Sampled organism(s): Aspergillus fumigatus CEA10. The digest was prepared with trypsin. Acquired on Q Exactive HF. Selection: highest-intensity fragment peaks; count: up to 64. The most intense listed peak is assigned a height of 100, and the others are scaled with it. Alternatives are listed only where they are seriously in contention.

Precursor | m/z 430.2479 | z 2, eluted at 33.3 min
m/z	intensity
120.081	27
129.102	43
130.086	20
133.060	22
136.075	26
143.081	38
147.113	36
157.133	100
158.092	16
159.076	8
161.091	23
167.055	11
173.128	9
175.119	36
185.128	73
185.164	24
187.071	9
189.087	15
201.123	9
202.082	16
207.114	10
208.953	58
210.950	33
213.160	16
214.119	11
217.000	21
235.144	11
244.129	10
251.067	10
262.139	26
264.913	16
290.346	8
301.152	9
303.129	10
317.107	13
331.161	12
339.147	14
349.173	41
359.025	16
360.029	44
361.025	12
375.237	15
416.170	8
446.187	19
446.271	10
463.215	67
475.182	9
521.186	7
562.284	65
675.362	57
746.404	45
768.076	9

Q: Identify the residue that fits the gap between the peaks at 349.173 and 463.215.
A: The gap amounts to 114.042; the matching residue is asparagine (N) at residue mass 114.043.

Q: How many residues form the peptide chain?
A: The peptide is 8 residues long.

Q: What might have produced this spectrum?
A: IAIVNSDK
Chance of being right: 99%

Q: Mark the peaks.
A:
157.133	a2
185.128	b2
463.215	y4
562.284	y5
675.362	y6
746.404	y7
129.102	y1-H2O
349.173	y3
147.113	y1
262.139	y2
185.164	int. IV-CO
130.086	y1-NH3
446.187	y4-NH3
202.082	int. NS
213.160	int. IV
317.107	int. NSD
331.161	y3-H2O
214.119	int. VN
244.129	y2-H2O
301.152	int. VNS